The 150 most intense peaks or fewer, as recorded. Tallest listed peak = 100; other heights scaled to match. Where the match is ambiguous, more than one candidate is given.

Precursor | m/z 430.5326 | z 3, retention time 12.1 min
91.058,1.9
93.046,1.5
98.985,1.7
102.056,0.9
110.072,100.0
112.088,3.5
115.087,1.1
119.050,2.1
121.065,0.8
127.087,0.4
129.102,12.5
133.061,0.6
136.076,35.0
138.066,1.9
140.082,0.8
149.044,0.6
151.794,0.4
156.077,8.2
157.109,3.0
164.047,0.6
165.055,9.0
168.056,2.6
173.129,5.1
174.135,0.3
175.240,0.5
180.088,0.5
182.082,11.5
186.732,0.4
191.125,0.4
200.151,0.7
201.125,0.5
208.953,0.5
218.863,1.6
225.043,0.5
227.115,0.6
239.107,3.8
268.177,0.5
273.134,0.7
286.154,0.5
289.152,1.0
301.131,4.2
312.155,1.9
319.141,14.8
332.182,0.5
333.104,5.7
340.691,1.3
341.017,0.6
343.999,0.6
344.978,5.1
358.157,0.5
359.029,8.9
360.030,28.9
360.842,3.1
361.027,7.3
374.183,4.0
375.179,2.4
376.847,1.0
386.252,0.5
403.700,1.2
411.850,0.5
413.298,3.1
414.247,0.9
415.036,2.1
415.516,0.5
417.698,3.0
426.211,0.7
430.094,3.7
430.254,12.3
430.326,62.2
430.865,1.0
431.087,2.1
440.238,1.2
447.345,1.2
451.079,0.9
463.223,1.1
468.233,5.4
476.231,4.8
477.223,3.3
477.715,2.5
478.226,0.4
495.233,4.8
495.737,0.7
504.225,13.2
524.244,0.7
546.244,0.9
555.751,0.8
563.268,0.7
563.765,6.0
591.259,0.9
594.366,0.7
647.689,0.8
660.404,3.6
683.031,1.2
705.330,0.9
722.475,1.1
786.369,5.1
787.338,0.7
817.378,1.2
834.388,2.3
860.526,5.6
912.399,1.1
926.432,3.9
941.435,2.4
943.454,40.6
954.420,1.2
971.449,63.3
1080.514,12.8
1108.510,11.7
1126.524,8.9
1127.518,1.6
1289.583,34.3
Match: RSMESRSHHY 99%
Modifications: none | Chemical formula: C52H80N20O17S | Calculated mass: 1288.5731 Da | Intensity explained: 58% | Bond coverage: 7 of 9 | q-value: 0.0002 | Protein: Intermembrane lipid transfer protein VPS13D (VPS13D, Q5THJ4) | Order not fixed by the main ion series: R1-M3
Fragment assignments: imm E = 102.06; imm H = 110.07; imm R-NH3 = 112.09; imm Y = 136.08; y1 = 182.08; b2-NH3 = 227.12; y2-H2O = 301.13; y2 = 319.14; b3-NH3 = 358.16; b6(2+) = 374.18; b3 = 375.18; b7(2+) = 417.70; int. SRSH = 468.23; a4 = 476.23; b8-H2O(2+) = 477.22; b8-NH3(2+) = 477.72; b4 = 504.23; b9-NH3(2+) = 546.24; b5 = 591.26; y6 = 786.37; b7 = 834.39; a8 = 943.45; b8-NH3 = 954.42; b8 = 971.45; a9 = 1080.51; b9 = 1108.51; precursor = 1289.58

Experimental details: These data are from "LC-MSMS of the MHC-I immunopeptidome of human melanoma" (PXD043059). The sample was sourced from Homo sapiens. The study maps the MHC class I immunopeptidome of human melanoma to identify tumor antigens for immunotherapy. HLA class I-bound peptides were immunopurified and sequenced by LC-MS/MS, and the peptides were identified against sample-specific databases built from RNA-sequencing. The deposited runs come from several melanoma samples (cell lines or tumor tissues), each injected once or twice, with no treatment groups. Sample details: extract: MHC class I immunoprecipitated peptides. A protease was not used on the sample before the peptides were measured. Source instrument: orbitrap.